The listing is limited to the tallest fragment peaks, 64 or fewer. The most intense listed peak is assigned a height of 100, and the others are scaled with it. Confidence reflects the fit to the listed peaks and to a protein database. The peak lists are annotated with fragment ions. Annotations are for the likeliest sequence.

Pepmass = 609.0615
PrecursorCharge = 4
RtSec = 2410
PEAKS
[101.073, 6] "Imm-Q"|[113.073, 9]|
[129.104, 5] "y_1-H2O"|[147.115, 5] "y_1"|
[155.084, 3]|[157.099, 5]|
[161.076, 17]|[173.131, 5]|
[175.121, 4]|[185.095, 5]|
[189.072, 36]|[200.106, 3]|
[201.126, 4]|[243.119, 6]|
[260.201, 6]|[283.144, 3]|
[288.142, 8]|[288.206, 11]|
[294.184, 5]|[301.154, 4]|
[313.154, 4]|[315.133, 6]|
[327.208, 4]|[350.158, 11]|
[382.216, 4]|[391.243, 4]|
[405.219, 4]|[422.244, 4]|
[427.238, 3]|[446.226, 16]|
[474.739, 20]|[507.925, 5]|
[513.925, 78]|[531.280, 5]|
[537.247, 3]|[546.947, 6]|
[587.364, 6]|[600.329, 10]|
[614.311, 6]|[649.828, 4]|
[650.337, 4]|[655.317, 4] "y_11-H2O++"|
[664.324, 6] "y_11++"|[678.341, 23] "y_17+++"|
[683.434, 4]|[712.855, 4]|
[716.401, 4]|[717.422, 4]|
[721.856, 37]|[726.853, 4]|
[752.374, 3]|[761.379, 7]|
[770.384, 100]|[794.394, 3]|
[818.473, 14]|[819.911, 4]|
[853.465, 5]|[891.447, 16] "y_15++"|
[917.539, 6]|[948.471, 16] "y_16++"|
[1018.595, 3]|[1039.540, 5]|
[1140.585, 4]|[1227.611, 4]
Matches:
#1 LWTHNLNQVEEINQQHTNSK, 90%
Formula: C104H161N33O35 | Precursor mass error: +13.8 ppm | Bond coverage: 5 of 19 | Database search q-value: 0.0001 | Taxon: Leuconostoc gasicomitatum | Order not shown by the fragments: L1-T3, L6-V9, E10-S19
Probable second peptide in the scan: GMVPSGASTGEHEAVELR/3 at m/z 609.64, with 175.121 (y_1) | 189.072 (b_2) | 288.142 (b_3) | 288.206 (y_2) | 716.401 (y_6) | 853.465 (y_7) | 1140.585 (y_10) | 1227.611 (y_11)

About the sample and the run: The sample: material: bacterial cells; medium: meat simulation medium; time: exponential growth phase. Proteins were cut into peptides with trypsin. MS2 spectra: HCD, acquired on Q Exactive HF-X.